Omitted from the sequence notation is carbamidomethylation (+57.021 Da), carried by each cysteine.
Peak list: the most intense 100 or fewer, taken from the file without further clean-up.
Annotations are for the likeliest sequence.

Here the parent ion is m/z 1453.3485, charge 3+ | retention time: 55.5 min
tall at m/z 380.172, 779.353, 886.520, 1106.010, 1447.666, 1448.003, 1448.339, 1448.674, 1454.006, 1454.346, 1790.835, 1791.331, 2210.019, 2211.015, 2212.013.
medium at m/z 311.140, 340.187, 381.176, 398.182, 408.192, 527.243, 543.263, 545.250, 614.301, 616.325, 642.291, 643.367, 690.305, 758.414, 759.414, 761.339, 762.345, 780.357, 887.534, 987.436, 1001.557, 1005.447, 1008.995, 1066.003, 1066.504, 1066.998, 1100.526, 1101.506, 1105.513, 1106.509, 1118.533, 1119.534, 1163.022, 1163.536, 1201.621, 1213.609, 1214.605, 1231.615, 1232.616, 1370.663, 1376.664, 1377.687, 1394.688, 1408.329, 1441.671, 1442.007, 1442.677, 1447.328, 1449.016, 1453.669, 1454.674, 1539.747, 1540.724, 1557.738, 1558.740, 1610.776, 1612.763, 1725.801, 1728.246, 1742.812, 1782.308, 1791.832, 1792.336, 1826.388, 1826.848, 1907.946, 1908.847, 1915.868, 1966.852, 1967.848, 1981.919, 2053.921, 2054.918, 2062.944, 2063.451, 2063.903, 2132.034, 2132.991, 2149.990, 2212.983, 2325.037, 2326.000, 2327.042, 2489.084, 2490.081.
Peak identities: 758.41 = y7 | 886.52 = y8 | 1001.56 = y9 | 1201.62 = y11 | 2053.92 = y17 | 2210.02 = y19 | 1105.51 = y19^2 | 2325.04 = y20 | 1163.02 = y20^2 | 398.18 = b3 | 545.25 = b4 | 779.35 = b6 | 1005.45 = b8 | 1118.53 = b9 | 1231.62 = b10 | 1394.69 = b11 | 1557.74 = b12 | 1742.81 = b14 | 380.17 = b3-H2O | 527.24 = b4-H2O | 690.31 = b5-H2O | 761.34 = b6-H2O | 987.44 = b8-H2O | 1100.53 = b9-H2O | 1213.61 = b10-H2O | 1376.66 = b11-H2O | 1539.75 = b12-H2O | 1610.78 = b13-H2O | 1725.80 = b14-NH3 | 1009.00 = b16-NH3^2 | 1066.00 = b17-H2O^2 | 1066.50 = b17-NH3^2 | 1728.25 = b28-NH3^2 | 1447.33 = parent-H2O^3 | 1447.67 = parent-NH3^3 | 311.14 = internal-YF | 340.19 = internal-PEL | 408.19 = internal-PYF | 642.29 = internal-PYFYA | 381.18 = b3-H2O+i | 759.41 = y7+i | 762.35 = b6-H2O+i | 780.36 = b6+i | 1067.00 = b17-NH3^2+i | 1106.01 = y19^2+i | 1106.51 = y19^2+2i | 1119.53 = b9+i | 1214.61 = b10-H2O+i | 1232.62 = b10+i | 1448.00 = parent-NH3^3+i | 1448.34 = parent-NH3^3+2i | 1448.67 = parent-NH3^3+3i | 1558.74 = b12+i | 2054.92 = y17+i | 2211.02 = y19+i | 2212.01 = y19+2i
First choice: HPYFYAPELLYYANKYN(deam)GVFQECCQAEDKGACLLPK
Estimated probability: 0.95
PTMs: deamidation on N17 | Monoisotopic mass: 4356.9959 Da | Cleavages seen: 16 of 35 | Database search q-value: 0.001 | Protein's organism: Bos taurus | Order not shown by the fragments: H1-Y3, Y5-A6, P7-E8, A13-N14, K15-Y16, G18-V19, F20-Q25, A26-E27, G30-K36

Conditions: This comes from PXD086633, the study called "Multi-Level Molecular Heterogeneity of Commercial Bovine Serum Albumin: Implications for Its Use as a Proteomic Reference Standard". The biological source of the sample is Bos taurus. The sample: material: commercial serum albumin preparation; commercial source: VWR; extract: reduced, carbamidomethylated, trypsin digest. Proteolysis was carried out with trypsin. Instrument: Q Exactive, HCD.